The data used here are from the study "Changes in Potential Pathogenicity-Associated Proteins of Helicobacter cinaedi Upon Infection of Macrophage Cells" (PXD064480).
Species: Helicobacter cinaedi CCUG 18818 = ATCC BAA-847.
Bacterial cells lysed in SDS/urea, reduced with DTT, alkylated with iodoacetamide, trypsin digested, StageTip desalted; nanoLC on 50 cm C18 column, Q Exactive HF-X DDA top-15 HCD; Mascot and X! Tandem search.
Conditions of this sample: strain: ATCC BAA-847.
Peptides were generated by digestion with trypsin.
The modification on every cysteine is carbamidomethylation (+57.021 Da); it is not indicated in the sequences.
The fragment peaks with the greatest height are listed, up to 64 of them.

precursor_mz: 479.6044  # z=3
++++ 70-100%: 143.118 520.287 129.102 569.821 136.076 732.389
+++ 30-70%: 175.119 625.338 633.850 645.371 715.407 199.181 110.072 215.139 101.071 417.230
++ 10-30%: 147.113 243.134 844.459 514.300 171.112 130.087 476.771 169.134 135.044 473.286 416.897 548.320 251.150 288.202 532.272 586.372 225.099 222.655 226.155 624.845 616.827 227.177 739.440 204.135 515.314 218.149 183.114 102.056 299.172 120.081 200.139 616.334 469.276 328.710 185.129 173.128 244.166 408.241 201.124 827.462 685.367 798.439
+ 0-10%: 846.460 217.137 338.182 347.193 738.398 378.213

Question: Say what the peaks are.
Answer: y1+ +R (175.119), y3++ +LR (222.655), y6++ +LEE (408.241), y7++ +H (476.771), y8++ +S (520.287), y9++ +V (569.821), y10++ +Q (633.850), b2+ +GL (171.112), b3+ +Q (299.172), y5-NH3+ (685.367), y10-H2O++ (624.845), y10-NH3++ (625.338), a2+ (143.118), internal SHL (338.182), Imm-Q (101.071), Imm-E (102.056), Imm-H (110.072)

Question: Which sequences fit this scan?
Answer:
1) GLQVSHLEELRR [0.99]

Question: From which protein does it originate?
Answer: Large ribosomal subunit protein uL10 (rplJ, A0AAI8MNP3), residues 30 to 41.